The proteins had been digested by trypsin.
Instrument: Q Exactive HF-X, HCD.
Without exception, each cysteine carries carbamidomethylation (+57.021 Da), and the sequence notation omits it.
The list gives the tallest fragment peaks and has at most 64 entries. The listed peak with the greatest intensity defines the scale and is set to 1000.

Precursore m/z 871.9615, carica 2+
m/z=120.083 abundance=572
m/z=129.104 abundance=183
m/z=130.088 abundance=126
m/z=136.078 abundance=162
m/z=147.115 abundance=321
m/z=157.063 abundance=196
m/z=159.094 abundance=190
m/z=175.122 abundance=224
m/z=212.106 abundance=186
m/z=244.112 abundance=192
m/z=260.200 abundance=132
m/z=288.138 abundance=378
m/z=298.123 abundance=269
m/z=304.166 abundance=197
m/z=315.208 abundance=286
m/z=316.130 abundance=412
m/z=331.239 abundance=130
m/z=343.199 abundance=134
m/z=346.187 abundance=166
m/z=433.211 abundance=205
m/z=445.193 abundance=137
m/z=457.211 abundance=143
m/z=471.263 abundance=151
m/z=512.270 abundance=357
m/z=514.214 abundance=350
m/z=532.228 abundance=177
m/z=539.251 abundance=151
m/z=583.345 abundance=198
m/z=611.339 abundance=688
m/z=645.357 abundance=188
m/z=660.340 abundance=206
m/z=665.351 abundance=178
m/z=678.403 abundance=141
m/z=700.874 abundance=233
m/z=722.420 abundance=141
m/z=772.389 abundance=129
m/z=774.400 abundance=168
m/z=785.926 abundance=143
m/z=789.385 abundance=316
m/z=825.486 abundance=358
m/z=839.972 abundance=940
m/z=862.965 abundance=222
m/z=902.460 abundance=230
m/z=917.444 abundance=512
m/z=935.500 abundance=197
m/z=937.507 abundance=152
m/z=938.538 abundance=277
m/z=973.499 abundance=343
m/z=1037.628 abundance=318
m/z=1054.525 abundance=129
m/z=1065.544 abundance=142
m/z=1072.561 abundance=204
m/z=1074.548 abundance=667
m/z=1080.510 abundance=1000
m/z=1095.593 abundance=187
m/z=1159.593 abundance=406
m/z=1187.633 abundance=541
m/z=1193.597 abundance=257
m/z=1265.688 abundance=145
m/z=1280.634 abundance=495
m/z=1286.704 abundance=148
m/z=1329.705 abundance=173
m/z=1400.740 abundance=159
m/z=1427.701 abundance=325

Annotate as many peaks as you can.
175.12 y1 +R; 346.19 y3 +NG; 645.36 y5 +WL; 774.40 y6 +E; 902.46 y7 +Q; 973.50 y8 +A; 1074.55 y9 +T; 1187.63 y10 +L; 1286.70 y11 +V; 457.21 b5; 539.25 b6-17; 159.09 immonium W

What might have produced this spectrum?
#1 IGNGDVLTAQEWLNGR (near certain)

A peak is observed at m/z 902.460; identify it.
mz=902.460; ion=y7; description=the last 7 residues (QEWLNGR), charge 1+